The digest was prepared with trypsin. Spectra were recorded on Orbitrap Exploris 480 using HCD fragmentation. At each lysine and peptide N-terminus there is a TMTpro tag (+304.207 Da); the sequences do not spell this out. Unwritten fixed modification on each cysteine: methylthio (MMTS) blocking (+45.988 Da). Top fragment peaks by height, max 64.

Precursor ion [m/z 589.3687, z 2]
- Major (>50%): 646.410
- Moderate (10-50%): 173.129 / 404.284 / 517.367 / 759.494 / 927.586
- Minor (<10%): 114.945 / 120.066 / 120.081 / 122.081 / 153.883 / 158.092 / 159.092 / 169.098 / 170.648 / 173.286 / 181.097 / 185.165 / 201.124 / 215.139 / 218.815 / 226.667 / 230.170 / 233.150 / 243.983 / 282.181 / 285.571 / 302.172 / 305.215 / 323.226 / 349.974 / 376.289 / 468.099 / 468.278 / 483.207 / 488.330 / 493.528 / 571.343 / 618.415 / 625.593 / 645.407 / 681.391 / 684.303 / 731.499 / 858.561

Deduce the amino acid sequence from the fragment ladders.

In neutral form, the 2+ precursor at m/z 589.3687 has a mass of 1176.723 Da.

The b series is read from the N-terminus and starts from a proton (1.007):
b1 404.284: +403.277 = V with the terminal +304.21
b2 517.367: +113.083 = L/I
b3 646.410: +129.043 = E
b4 759.494: +113.084 = L/I
b5 858.561: +99.067 = V
Whole peptide (MH+, less water) minus the last b ion: 301.16 = a stretch of undetermined residues

Putting the steps together: VLELV[gap 301.16]. This is not a full sequence. Each L may be isoleucine.

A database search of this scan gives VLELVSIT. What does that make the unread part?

Gap 301.16 -> SIT (301.164)
Whole peptide: calculated 1176.729 Da, measured 1176.723.

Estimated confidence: high, 99%
Fragment matches: 646.410 [b3]; 759.494 [b4]; 404.284 [b1]; 517.367 [b2]; 173.129 [SI-28 internal]; 927.586 [b6-18]; 376.289 [a1]; 201.124 [SI internal]; 305.215 [whole tag]; 731.499 [a4]; 618.415 [a3]; 215.139 [y2-18]; 302.172 [y3-18]; 858.561 [b5]; 120.066 [y1]; 233.150 [y2]